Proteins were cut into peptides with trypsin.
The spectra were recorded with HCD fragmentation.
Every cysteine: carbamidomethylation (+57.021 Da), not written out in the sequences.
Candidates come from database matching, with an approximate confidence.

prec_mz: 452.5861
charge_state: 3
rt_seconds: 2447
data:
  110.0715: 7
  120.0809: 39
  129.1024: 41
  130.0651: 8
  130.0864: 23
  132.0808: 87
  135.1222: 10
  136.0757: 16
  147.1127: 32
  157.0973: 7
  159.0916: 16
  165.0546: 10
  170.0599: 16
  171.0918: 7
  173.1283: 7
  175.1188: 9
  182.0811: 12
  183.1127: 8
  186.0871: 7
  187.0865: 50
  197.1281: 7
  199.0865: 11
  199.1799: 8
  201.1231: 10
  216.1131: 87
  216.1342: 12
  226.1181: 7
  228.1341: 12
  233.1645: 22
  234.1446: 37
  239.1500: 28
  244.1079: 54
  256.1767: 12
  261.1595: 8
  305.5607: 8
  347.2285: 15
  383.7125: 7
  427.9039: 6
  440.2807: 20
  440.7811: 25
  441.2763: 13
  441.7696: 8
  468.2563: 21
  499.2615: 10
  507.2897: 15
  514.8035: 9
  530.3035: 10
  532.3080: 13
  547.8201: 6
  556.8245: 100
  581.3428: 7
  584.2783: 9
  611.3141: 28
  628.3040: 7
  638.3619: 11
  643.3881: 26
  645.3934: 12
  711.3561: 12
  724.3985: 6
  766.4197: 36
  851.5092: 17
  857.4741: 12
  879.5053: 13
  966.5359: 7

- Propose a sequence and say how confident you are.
  1) GWVRPDLGQLSK	0.99

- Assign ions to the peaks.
  m/z 556.8245: y(10)²⁺
m/z 216.1131: a(2)
m/z 244.1079: b(2)
m/z 129.1024: y(1)-H2O
m/z 234.1446: y(2)
m/z 147.1127: y(1)
m/z 130.0864: y(1)-NH3
m/z 468.2563: internal-VRPD
m/z 159.0916: Imm-W
m/z 507.2897: y(9)²⁺
m/z 347.2285: y(3)
m/z 532.3080: y(5)
m/z 857.4741: y(8)
m/z 711.3561: b(6)
m/z 216.1342: y(2)-H2O
m/z 645.3934: y(6)
m/z 547.8201: y(10)-H2O²⁺

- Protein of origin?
  NADH dehydrogenase [ubiquinone] 1 alpha subcomplex subunit 8 (Ndufa8, Q9DCJ5), residues 116 to 127.

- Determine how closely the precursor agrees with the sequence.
  The deviation from the calculated m/z of 452.5859 is +0.5 ppm.

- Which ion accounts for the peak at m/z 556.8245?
  Ion: y(10)²⁺. m/z: 556.8245. Corresponds to the last 10 residues (VRPDLGQLSK), charge 2+.